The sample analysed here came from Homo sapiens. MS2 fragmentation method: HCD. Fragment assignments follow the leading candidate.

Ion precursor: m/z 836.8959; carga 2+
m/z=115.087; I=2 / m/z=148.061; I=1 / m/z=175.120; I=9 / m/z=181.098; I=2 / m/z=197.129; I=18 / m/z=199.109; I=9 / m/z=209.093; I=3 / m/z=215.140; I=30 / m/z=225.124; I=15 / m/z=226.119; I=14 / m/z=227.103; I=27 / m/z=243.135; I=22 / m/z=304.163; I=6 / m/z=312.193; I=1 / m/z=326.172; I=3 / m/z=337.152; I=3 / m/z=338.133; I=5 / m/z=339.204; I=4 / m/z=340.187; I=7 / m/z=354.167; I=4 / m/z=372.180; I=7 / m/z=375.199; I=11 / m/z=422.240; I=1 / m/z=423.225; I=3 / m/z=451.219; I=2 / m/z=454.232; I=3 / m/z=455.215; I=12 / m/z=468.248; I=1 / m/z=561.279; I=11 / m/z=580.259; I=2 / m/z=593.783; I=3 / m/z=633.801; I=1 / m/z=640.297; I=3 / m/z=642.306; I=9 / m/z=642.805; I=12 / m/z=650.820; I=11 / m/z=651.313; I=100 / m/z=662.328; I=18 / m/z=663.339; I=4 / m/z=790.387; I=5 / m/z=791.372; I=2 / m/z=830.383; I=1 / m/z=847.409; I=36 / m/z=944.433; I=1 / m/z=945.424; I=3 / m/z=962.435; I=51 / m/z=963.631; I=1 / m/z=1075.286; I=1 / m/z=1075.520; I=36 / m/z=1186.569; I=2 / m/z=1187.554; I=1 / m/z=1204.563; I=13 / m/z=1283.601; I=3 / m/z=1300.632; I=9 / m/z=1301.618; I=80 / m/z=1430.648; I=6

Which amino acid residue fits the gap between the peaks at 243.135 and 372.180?
Subtraction gives 129.045, which matches the residue mass of glutamate (E) (129.043).

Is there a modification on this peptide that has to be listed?
Affirmative: deamidation on Q5.

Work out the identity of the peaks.
175.120 = y1; 304.163 = y2; 375.199 = y3; 561.279 = y4; 662.328 = y5; 790.387 = y6; 847.409 = y7; 962.435 = y8; 1075.520 = y9; 1204.563 = y10; 1301.618 = y11; 651.313 = y11++; 1430.648 = y12; 243.135 = b2; 372.180 = b3; 830.383 = y7-NH3; 944.433 = y8-H2O; 593.783 = y10-H2O++; 1283.601 = y11-H2O; 642.306 = y11-H2O++; 642.805 = y11-NH3++; 225.124 = b2-H2O; 354.167 = b3-H2O; 451.219 = b4-H2O; 580.259 = b5-H2O; 215.140 = a2; 199.109 = int(EP-CO); 209.093 = int(EP-H2O); 227.103 = int(EP); 340.187 = int(LEP); 455.215 = int(PQ[+0.9840]ID); 640.297 = int(PQ[+0.9840]IDGQ)

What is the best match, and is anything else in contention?
ELEPQ[+0.9840]IDGQTWAER, probability 99%